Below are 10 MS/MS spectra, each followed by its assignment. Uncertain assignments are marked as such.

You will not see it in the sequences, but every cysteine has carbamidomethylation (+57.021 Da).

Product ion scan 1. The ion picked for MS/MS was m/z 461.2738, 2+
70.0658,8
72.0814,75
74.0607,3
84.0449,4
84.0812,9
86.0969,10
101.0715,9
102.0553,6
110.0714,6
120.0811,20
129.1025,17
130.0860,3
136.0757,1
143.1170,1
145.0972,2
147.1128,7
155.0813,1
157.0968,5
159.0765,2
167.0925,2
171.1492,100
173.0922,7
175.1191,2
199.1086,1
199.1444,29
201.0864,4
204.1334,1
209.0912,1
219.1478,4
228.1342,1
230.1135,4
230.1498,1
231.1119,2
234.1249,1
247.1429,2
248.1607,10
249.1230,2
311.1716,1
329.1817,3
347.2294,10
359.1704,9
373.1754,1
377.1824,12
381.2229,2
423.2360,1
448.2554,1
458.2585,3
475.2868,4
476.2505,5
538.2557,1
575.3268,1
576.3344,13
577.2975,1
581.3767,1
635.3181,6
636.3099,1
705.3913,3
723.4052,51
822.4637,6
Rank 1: VVVGGYSIK, probability 45%
Fragment matches: 147.1128 = y1 | 347.2294 = y3 | 723.4052 = y7 | 199.1444 = b2 | 129.1025 = y1-H2O | 130.0860 = y1-NH3 | 705.3913 = y7-H2O | 171.1492 = a2 | 157.0968 = int(VG) | 377.1824 = int(VGGY) | 72.0814 = imm V | 84.0812 = imm K-NH3 | 86.0969 = imm L/I | 136.0757 = imm Y

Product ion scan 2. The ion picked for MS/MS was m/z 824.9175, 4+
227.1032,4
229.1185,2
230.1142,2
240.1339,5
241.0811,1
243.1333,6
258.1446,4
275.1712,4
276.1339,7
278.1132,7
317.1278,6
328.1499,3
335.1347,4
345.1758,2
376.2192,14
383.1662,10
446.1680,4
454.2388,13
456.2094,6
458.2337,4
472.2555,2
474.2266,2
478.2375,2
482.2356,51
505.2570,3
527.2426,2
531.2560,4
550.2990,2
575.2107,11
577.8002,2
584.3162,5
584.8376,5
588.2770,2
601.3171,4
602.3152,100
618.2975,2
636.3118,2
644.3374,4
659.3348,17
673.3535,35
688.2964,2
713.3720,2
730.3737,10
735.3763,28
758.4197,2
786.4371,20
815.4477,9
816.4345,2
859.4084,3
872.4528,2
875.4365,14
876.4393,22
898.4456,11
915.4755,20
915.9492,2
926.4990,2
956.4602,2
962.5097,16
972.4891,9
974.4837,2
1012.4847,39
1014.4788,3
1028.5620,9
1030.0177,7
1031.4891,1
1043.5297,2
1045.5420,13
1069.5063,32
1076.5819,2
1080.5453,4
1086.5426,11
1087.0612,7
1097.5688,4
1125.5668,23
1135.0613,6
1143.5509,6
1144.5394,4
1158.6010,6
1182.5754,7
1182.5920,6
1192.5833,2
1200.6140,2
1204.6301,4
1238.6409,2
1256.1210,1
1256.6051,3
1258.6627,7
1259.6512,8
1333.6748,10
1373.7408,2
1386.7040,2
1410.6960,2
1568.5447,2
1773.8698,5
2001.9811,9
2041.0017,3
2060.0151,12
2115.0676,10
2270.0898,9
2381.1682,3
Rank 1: none found

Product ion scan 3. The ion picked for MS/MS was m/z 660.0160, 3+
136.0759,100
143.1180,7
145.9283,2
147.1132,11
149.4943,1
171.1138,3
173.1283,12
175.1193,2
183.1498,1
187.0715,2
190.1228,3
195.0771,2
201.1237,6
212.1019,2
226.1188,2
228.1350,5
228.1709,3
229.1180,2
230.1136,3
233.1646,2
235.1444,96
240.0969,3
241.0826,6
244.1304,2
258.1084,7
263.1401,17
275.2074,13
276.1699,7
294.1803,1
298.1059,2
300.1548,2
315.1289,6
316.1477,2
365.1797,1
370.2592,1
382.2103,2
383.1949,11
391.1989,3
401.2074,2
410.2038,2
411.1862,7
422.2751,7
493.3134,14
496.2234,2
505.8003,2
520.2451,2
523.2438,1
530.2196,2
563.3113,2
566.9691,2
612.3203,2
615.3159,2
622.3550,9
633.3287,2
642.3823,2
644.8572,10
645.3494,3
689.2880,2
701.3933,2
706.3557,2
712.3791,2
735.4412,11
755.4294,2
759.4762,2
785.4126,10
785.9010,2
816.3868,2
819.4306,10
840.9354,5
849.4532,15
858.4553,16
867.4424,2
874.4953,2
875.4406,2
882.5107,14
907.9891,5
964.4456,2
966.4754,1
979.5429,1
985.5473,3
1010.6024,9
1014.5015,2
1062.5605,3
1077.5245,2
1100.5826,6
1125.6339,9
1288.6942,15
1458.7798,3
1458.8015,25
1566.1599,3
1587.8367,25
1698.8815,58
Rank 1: unassigned

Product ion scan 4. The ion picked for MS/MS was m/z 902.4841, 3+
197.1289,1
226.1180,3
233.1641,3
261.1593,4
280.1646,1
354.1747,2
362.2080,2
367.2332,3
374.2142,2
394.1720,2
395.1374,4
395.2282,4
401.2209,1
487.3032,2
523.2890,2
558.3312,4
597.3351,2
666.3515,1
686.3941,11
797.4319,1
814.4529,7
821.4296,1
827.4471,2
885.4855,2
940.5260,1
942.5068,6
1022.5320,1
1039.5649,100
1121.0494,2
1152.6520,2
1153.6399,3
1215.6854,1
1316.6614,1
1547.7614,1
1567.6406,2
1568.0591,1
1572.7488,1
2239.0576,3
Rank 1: none found

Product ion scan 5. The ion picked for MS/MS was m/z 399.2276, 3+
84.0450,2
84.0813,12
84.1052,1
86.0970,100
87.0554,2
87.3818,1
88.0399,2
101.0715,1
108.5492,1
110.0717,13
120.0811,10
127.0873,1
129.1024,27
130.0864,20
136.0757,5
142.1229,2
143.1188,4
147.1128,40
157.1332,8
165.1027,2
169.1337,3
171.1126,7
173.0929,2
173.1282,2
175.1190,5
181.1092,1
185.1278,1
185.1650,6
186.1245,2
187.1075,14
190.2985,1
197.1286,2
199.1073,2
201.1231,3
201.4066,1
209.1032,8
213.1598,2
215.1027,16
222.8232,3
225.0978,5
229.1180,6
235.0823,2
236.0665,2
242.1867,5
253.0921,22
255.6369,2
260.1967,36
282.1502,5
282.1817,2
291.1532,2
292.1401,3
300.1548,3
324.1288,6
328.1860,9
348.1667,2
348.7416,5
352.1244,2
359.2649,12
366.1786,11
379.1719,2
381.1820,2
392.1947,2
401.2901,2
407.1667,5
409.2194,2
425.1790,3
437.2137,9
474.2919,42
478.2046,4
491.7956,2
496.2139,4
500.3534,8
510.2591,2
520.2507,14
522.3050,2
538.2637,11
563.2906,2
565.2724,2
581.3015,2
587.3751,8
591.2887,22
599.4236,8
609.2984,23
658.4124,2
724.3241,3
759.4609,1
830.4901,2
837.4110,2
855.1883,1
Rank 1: MSHRPLDVIK, probability 35%
Fragment matches: 147.1128 = y1 | 260.1967 = y2 | 359.2649 = y3 | 474.2919 = y4 | 587.3751 = y5 | 609.2984 = b5 | 837.4110 = b7 | 129.1024 = y1-H2O | 130.0864 = y1-NH3 | 242.1867 = y2-H2O | 581.3015 = a5 | 185.1650 = int(VI-CO) | 187.1075 = int(DV-CO) | 201.1231 = int(LD-CO) | 213.1598 = int(VI) | 215.1027 = int(DV) | 225.0978 = int(SH) | 229.1180 = int(LD) | 328.1860 = int(LDV) | 84.0813 = imm K-NH3 | 86.0970 = imm L/I | 88.0399 = imm D | 110.0717 = imm H

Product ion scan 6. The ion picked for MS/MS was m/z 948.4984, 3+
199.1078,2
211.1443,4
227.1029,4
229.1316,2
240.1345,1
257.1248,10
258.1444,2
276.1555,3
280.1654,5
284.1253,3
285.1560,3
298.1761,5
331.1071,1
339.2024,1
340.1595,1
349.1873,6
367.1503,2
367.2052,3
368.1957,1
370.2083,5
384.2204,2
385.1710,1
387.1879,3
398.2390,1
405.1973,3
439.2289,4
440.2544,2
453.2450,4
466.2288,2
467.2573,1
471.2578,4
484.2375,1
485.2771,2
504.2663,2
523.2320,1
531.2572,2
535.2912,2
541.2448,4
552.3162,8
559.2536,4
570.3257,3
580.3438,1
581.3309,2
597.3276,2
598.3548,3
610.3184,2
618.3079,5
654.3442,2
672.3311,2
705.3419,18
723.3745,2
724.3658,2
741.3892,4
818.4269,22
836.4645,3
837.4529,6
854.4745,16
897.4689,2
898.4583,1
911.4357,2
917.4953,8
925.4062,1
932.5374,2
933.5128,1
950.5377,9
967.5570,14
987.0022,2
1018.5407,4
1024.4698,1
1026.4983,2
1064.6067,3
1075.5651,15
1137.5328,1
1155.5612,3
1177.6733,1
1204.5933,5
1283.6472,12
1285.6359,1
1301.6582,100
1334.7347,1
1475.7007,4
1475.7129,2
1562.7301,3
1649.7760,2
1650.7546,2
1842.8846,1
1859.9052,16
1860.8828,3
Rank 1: unassigned

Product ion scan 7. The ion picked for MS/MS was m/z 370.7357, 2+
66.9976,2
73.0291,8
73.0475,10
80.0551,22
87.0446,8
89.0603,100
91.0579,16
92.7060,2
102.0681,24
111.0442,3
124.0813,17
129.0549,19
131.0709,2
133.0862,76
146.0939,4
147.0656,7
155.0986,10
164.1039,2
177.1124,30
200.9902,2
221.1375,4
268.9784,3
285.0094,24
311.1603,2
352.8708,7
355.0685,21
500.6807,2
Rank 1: no confident match

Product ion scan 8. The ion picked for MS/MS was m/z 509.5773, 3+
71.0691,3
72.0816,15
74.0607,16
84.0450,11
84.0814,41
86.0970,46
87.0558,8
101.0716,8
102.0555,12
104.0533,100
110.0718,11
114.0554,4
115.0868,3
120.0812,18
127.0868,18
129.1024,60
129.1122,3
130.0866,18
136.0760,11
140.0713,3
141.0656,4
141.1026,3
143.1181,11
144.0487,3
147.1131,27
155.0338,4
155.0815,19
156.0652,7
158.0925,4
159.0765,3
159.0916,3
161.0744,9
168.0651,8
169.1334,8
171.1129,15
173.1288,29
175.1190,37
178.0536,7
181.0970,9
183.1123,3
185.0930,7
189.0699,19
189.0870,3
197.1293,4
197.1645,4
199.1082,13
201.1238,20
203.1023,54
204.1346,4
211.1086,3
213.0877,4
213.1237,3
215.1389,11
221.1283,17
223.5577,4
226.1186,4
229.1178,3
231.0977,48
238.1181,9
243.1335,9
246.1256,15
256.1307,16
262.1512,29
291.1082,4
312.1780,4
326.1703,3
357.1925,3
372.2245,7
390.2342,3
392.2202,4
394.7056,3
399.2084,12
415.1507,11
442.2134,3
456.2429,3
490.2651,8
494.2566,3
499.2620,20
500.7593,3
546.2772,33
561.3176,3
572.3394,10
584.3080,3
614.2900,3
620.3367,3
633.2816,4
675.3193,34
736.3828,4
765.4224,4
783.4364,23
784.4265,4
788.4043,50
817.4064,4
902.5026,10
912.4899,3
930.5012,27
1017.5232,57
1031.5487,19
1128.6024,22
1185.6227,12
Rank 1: no confident match

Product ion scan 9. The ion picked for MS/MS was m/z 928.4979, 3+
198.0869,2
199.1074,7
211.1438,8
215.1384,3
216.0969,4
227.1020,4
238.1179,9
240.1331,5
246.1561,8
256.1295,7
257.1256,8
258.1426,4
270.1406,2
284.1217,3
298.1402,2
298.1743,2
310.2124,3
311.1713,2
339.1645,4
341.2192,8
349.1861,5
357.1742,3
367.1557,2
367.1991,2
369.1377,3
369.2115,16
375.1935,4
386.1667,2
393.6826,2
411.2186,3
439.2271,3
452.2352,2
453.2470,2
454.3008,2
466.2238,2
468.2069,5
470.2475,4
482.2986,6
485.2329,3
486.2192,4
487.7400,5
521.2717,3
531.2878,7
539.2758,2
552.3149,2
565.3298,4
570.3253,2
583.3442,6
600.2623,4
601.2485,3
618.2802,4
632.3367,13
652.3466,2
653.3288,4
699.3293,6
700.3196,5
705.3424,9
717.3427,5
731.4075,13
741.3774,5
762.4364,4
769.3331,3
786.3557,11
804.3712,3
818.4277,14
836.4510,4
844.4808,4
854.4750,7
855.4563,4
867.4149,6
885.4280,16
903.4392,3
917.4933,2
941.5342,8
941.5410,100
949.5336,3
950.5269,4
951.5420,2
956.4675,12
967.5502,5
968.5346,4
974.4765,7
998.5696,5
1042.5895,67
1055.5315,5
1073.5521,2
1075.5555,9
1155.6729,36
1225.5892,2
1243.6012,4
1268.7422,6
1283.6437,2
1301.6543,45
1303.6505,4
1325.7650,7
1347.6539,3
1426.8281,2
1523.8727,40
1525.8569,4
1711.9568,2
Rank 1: no confident match

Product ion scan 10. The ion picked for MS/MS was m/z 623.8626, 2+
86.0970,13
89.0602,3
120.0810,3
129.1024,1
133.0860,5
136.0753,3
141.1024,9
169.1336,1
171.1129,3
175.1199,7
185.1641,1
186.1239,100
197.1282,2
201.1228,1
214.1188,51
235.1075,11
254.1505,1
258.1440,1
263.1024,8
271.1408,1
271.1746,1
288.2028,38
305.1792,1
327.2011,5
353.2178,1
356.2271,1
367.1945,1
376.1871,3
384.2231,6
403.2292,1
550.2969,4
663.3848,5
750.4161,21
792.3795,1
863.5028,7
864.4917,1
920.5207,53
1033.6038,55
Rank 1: unidentified

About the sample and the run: Sampled organism(s): Verticillium dahliae JR2. Protease used: trypsin. Spectra from Q Exactive HF. Processing: isotope clusters collapsed and converted to charge 1; other peaks left as measured.